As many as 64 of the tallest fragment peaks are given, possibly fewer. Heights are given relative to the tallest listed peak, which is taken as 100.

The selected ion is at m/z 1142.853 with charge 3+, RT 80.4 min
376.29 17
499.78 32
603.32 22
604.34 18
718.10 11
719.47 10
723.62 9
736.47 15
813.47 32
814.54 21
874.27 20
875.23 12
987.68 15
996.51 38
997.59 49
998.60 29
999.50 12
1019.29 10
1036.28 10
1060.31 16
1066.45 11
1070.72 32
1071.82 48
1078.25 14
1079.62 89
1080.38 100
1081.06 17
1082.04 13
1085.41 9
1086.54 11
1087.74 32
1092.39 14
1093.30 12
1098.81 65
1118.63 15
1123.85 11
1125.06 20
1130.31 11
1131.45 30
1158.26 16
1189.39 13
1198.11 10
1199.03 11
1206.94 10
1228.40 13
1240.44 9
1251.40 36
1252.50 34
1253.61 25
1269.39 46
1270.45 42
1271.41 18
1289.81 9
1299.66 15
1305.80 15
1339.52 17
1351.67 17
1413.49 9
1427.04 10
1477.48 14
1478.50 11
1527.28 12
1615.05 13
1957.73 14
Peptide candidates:
1. (+229.16)-MQN(+0.98)NS(+79.97)SPSIS(+79.97)PNTSFTSDGSPSPLGGIK(+229.16) (prob. 0.45)
2. (+229.16)-MQNN(+0.98)S(+79.97)SPSIS(+79.97)PNTSFTSDGSPSPLGGIK(+229.16) (prob. 0.10)
3. (+229.16)-MQ(+0.98)NNS(+79.97)SPSIS(+79.97)PNTSFTSDGSPSPLGGIK(+229.16) (prob. 0.10)
4. (+229.16)-MQNNSS(+79.97)PSIS(+79.97)PNTSFTSDGSPSPLGGIK(+229.16) with an M+1 precursor (prob. 0.05)
Precursor neutral mass: 3425.537 Da
Peaks accounted for under the best match:
376.29 17 y1
499.78 32 y8 2+
603.32 22 y4
604.34 18 n/a
718.10 11 n/a
719.47 10 n/a
723.62 9 n/a
736.47 15 n/a
813.47 32 y6
814.54 21 y6 iso1
874.27 20 b6-H3PO4
875.23 12 b6-H3PO4 iso1
987.68 15 n/a
996.51 38 y18 2+
997.59 49 y8
998.60 29 y8 iso1
999.50 12 n/a
1019.29 10 n/a
1036.28 10 n/a
1060.31 16 n/a
1066.45 11 n/a
1070.72 32 n/a
1071.82 48 n/a
1078.25 14 n/a
1079.62 89 y19 2+
1080.38 100 n/a
1081.06 17 n/a
1082.04 13 n/a
1085.41 9 n/a
1086.54 11 n/a
1087.74 32 n/a
1092.39 14 n/a
1093.30 12 n/a
1098.81 65 n/a
1118.63 15 n/a
1123.85 11 n/a
1125.06 20 n/a
1130.31 11 n/a
1131.45 30 n/a
1158.26 16 n/a
1189.39 13 n/a
1198.11 10 n/a
1199.03 11 n/a
1206.94 10 n/a
1228.40 13 y22 2+
1240.44 9 n/a
1251.40 36 b9-H2O
1252.50 34 b9-H2O iso1
1253.61 25 n/a
1269.39 46 b9
1270.45 42 b9 iso1
1271.41 18 n/a
1289.81 9 n/a
1299.66 15 n/a
1305.80 15 n/a
1339.52 17 n/a
1351.67 17 n/a
1413.49 9 n/a
1427.04 10 n/a
1477.48 14 n/a
1478.50 11 n/a
1527.28 12 n/a
1615.05 13 n/a
1957.73 14 n/a

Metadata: organism=Homo sapiens. Sample conditions: strain: HEK293T; material: cells; extract: phosphopeptide enrichment (Fe-NTA); fraction: 6. For digestion, trypsin was used. The measurements used Orbitrap Fusion Lumos as the mass spectrometer and CID for fragmentation. Fragment tolerance: 0.5 m/z.